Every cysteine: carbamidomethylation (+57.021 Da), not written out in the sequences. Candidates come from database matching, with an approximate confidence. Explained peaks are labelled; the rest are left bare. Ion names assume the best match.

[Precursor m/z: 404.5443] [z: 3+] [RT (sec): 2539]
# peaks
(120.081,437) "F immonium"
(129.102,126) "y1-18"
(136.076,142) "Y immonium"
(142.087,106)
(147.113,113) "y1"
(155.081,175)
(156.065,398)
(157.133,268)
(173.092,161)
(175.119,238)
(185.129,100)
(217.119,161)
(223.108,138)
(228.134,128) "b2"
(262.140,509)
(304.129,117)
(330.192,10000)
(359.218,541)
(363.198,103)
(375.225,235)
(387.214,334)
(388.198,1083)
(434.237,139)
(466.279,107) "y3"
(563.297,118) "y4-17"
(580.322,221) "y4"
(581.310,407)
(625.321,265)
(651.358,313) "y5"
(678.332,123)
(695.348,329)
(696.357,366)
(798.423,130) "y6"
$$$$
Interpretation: VQADFANYRK [90%]
Mods: none | Cleavages seen: 6 of 9 | Taxon: Mycobacterium tuberculosis | Observed mass: 1210.611 Da | Order not shown by the fragments: V1-Q2, A3-D4, Y8-R9

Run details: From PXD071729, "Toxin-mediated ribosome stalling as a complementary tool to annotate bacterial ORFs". Sample source (organism): Mycobacterium tuberculosis H37Rv. Cleavage enzyme: trypsin. Run on Orbitrap Eclipse.